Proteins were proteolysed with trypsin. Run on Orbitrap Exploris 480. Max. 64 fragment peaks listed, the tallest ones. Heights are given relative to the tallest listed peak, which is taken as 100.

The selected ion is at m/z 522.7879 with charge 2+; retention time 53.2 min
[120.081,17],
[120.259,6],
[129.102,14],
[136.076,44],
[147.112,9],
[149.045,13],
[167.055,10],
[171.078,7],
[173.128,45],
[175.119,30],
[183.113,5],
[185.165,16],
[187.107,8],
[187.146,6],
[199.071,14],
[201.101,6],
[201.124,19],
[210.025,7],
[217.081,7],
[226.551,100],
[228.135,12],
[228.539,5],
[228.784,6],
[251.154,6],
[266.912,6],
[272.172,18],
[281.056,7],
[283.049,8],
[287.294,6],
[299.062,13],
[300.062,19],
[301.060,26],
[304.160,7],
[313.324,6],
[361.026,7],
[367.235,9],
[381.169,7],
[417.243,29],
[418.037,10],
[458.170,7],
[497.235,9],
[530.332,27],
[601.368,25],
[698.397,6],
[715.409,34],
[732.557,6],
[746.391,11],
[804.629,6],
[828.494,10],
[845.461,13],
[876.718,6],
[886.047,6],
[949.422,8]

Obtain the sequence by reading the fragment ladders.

A precursor at m/z 522.7879 with charge 2+ means a neutral mass of 1043.561 Da.

y series, C-terminal end first, starting from the mass of water plus a proton (19.018):
y1 175.119: +156.101 = R
y2 304.160: +129.041 = E
y3 417.243: +113.083 = L/I
y4 530.332: +113.089 = L/I
y5 601.368: +71.036 = A
y6 715.409: +114.041 = N
y7 828.494: +113.085 = L/I
Difference between MH+ and the last y ion: 216.07 = a gap that may be D + T, or E + S (this step gives no order)

Result: [216.07]LNALLER, incomplete where a mass is shown. Leu and Ile weigh the same, so both are written L.

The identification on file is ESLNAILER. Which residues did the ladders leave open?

216.07 = ES (calculated 216.075)
Its calculated mass is 1043.561 Da, and the precursor gives 1043.561.

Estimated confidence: firm, 99%
Annotated peaks: 715.409 y6, 175.119 y1, 417.243 y3, 530.332 y4, 601.368 y5, 199.071 b2-H2O, 828.494 y7, 497.235 b5-H2O, 304.160 y2, 217.081 b2, 698.397 y6-NH3